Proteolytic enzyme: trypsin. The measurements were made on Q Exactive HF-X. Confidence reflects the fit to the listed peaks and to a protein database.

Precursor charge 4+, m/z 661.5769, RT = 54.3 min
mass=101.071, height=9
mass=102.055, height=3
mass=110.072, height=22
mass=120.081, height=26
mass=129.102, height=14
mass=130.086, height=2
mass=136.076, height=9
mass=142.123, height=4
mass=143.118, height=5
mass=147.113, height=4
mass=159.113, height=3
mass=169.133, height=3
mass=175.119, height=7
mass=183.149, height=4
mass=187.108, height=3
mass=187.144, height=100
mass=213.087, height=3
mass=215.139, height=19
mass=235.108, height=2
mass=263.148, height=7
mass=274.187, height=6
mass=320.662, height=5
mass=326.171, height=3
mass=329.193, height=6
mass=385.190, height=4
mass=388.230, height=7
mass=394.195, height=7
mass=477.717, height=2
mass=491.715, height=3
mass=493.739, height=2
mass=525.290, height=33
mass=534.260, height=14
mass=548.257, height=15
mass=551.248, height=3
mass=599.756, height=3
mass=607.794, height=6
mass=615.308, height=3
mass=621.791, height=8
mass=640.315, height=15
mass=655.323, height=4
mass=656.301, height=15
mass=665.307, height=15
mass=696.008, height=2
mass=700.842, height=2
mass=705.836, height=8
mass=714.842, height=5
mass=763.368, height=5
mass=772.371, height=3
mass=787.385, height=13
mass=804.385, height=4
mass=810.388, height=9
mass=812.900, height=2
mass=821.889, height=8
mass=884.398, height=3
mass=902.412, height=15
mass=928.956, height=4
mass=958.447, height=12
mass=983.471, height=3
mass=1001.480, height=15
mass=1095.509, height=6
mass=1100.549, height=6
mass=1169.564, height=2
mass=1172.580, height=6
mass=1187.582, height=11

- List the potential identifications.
  TILDDLRTEDHFSVVDFN[Deamidated]HNVR
P(correct): 99%

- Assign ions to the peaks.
  102.06 is imm. E, 110.07 is imm. H, 120.08 is imm. F, 159.11 is internal SV-CO, 175.12 is y1, 187.11 is internal SV, 187.14 is a2, 215.14 is b2, 235.11 is internal FS, 263.15 is y4 2+, 274.19 is y2, 320.66 is y5 2+, 388.23 is y3, 394.20 is y6 2+, 525.29 is y4, 640.32 is y5, 655.32 is b11 2+, 696.01 is y17 3+, 763.37 is b13-H2O 2+, 772.37 is b13 2+, 787.39 is y6, 810.39 is y20 3+, 812.90 is b14-H2O 2+, 884.40 is y7-H2O, 902.41 is y7, 928.96 is b16 2+, 983.47 is y8-H2O, 1001.48 is y8, 1100.55 is y9, 1169.56 is y10-H2O, 1172.58 is b10, 1187.58 is y10

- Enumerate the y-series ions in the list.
  y1, y2, y3, y4, y5, y6, y7, y8, y9, y10, y17 and y20.